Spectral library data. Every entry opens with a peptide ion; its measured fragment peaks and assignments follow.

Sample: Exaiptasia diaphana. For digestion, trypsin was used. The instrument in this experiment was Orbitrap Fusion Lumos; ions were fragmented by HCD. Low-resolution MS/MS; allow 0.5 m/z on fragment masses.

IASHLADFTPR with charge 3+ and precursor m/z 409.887
114.2 6
115.2 5
120.2 22 imm F
129.2 26
130.1 10
136.1 28
143.2 9
147.1 15
157.1 6
159.1 100
160.1 10
173.1 7
175.2 18 y1+
183.2 6
185.2 6 b2+
186.2 6
187.2 20 y3++
194.8 5
197.1 7
199.1 12
201.2 19
202.2 8
204.2 16
207.2 5
216.1 6
227.2 9
229.2 6
235.2 5
240.2 6
244.2 22 a3+
251.1 6
255.2 6
272.2 7
275.2 20
276.2 6
296.2 8
307.3 7
357.2 18
358.3 5
359.3 6
381.2 6
387.3 5
388.3 17
389.3 7
392.2 6
420.2 5
428.2 5 b8++
490.3 6
520.4 6 y4+
533.4 12
542.4 10
573.4 8
574.3 6
588.4 7
589.4 14
590.4 5
593.4 16 b6+
631.4 47
632.4 23
633.4 7
657.4 8
706.5 8 y6+
722.4 15
819.5 7 y7+
Match confidence: confident

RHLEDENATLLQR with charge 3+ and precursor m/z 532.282
129.2 62 a1+
130.1 27
136.1 26
143.1 43
147.1 31
173.1 98
175.1 33 y1+
187.2 17
199.1 16
201.1 37
213.2 22
217.2 30
244.2 19
245.2 18
268.5 16
274.2 16
275.2 22
294.3 16 b2+
303.2 20 y2+
304.2 31
326.3 36 b5++
390.6 29
407.3 18 b3+
409.7 28
410.5 20
415.6 46
416.2 100 y3+
417.3 28 y3+ 13C
425.5 18
448.0 60 b7++
460.4 17
483.4 23 b8++
486.3 17
500.6 24
510.5 15
511.5 15
514.3 20
515.2 30
517.0 29
520.5 20
523.6 38
524.5 17
526.4 18 prec-H2O+++
527.2 16
529.4 58 y4+
536.3 17 b4+
574.5 36
622.8 27
623.5 24
630.5 72 y5+
631.4 24 y5+ 13C
633.3 17 b5-H2O+
634.5 17
651.4 27 b5+ or y11++
652.4 16
693.4 15
701.5 34 y6+
748.5 19
780.4 32 b6+
781.4 19 b6+ 13C
863.4 89
864.5 46
893.5 16
894.5 26 b7+
Match confidence: confident

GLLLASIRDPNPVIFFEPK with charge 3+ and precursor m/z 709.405
120.1 76 imm F
129.1 46 y1-H2O+
130.1 27
136.1 44
143.2 64 a2+
159.1 30
171.1 49 b2+
173.2 28
183.2 26
185.1 23
199.2 25
200.2 21
201.2 41
213.2 21
215.2 29
226.2 23 y2-H2O+
230.1 23
233.2 25
243.2 26
244.2 72 y2+
245.1 23
284.2 63 b3+
300.2 21
327.3 23
329.2 23
355.2 35 y3-H2O+
424.3 30
510.7 28
511.4 28
533.4 22
534.3 20
579.4 28
595.4 23
596.4 24
597.4 37
598.3 20
644.4 20
647.4 25
651.5 24
664.4 21
667.5 29 y5+
681.4 22
691.4 23
692.5 26
754.5 27
755.5 21
761.4 24
765.6 20
780.5 36 y6+
781.5 26
787.6 22
830.3 50 y14++
831.2 23
865.7 100 y15++
866.6 49
922.3 61 y16++
923.4 28
976.5 25 y8+
977.5 25
978.8 30 y17++
1020.6 38
1021.6 29
1150.7 23 b11+
1157.6 22
Match confidence: confident

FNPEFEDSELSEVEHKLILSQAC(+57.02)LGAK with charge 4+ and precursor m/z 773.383
120.2 100 imm F
129.2 26 y1-H2O+
130.2 22
136.1 18
147.1 18 y1+
175.1 20
199.2 36
201.2 19 y2-NH3+
217.1 47
227.1 44
228.1 17
245.2 27
262.2 45 b2+
374.2 20 y7++
428.3 34
548.3 16 y5+
618.3 22 b5-NH3+
619.4 39 y6+
628.5 18 y17+++
656.6 24
708.4 18
710.5 18
720.5 23
721.3 16
729.4 24 y7-H2O+
730.5 19
747.5 22 y7+
751.5 17
755.5 19
756.5 30
764.6 21
765.6 18
775.4 16
829.2 20
834.4 79 y8+
835.4 33 y8+ 13C
868.7 31 y23+++
869.7 16
885.6 21
889.7 24 y16-H2O++
898.7 26 y16++
900.3 53
901.2 30
933.6 16
942.3 68 y17++
943.1 21
944.0 57 y25+++
944.7 33
945.5 16
947.6 37 y9+
948.6 27 y9+ 13C
998.8 44 y18++
999.6 16
1060.6 20 y10+
1061.7 16 y10+ 13C
1106.9 25 y20++
1164.4 36 y21++
1165.4 23
1173.7 24 y11+
1174.7 18 y11+ 13C
1228.9 19 y22++
1302.1 18 y23++ or y12+
1302.9 33
1303.8 15
Match confidence: confident